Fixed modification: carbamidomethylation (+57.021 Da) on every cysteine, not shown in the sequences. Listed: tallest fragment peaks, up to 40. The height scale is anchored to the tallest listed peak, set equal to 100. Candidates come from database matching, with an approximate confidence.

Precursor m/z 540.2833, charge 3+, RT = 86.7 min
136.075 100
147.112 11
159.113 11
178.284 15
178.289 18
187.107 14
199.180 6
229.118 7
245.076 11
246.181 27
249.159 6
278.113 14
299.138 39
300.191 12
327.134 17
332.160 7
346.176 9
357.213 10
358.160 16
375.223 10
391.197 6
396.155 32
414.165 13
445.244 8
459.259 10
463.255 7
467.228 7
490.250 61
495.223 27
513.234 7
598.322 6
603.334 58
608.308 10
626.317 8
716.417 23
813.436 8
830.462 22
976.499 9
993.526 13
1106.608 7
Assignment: YYSVIYNLIDEVK
Estimated confidence: high, 99%
Formula: C77H115N15O23 | Mass error: -0.6 ppm | Share of listed intensity explained: 88% | Bond coverage: 11 of 12 | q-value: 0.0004 | Protein: Translation initiation factor IF-2 (infB, P0A706) | Position in protein: 767-779 | Precursor neutral mass: 1617.828 Da
What each peak is:
Y immonium 136.075
y1 147.112
int. SV-28 159.113
int. SV 187.107
int. ID 229.118
int. DE 245.076
y2 246.181
int. YN 278.113
a2 299.138
int. SVI 300.191
b2 327.134
y3-18 357.213
int. IDE 358.160
y3 375.223
int. IYN 391.197
b3-18 396.155
b3 414.165
int. YSVI 463.255
y4 490.250
b4-18 495.223
b4 513.234
a5 598.322
y5 603.334
b5-18 608.308
b5 626.317
y6 716.417
y7-17 813.436
y7 830.462
y8-17 976.499
y8 993.526
y9 1106.608

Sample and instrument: This one is from Escherichia coli. The sample: run type: fraction series; strain: K12; material: affinity pull-down eluate from cell lysate; genotype: SPA-tagged nusG; treatment: anti-FLAG pull-down, bait NusG; extract: sulfo-SDA crosslinked tryptic peptides, peptide size exclusion fraction; fraction: SEC fraction 10. The proteins underwent trypsin digestion. These spectra were measured on Orbitrap Fusion Lumos.